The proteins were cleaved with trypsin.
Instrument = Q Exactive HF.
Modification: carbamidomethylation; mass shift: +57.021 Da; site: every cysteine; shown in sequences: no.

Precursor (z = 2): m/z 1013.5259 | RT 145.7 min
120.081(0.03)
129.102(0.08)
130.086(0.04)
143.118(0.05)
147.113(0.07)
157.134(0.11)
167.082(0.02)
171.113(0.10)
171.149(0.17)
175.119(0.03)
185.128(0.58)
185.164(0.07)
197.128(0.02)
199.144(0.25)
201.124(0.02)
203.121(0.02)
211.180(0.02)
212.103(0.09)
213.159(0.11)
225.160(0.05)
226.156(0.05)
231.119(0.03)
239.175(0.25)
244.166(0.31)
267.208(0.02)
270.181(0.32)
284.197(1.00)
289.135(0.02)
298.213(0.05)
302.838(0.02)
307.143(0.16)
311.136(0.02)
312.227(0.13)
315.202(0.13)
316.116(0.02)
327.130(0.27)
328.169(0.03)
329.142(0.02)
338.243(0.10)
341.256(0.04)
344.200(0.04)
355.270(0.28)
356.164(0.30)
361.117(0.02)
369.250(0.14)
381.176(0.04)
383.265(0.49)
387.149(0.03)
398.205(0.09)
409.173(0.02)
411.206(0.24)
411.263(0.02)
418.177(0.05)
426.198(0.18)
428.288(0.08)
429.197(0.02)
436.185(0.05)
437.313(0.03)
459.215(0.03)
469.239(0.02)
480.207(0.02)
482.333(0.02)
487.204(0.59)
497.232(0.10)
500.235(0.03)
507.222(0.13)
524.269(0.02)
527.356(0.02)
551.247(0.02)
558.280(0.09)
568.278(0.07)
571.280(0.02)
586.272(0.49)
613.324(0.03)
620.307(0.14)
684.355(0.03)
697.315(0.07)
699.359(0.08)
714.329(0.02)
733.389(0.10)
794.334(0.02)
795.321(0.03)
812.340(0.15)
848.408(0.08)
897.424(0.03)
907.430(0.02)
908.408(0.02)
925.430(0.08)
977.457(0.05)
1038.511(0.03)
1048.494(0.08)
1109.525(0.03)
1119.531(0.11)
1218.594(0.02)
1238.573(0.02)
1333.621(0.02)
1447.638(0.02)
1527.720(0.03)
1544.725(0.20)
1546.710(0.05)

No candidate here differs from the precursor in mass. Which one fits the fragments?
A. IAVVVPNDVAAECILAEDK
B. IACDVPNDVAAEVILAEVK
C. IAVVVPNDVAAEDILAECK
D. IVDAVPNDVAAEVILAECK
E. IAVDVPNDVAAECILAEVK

C, namely IAVVVPNDVAAEDILAECK. The b and y ion matches total 12 for A, 2 for B, 16 for C, 7 for D and 3 for E.

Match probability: 99%
Annotation: {"284.197": "b3", "185.128": "b2", "383.265": "b4", "270.181": "internal AVV", "355.270": "a4", "327.130": "internal PND", "1544.725": "y14", "426.198": "internal VPND", "307.143": "y2", "620.307": "y5", "369.250": "internal AVVV", "507.222": "y4", "157.134": "a2", "1119.531": "y10", "733.389": "y6", "497.232": "internal PNDVA", "1048.494": "y9", "129.102": "y1-H2O", "147.113": "y1", "418.177": "y3-H2O", "298.213": "internal VVV", "436.185": "y3", "977.457": "y8", "130.086": "y1-NH3", "387.149": "internal AAED", "1333.621": "y12", "1218.594": "y11", "429.197": "internal AEDI", "482.333": "b5", "361.117": "internal AEC", "289.135": "y2-H2O"}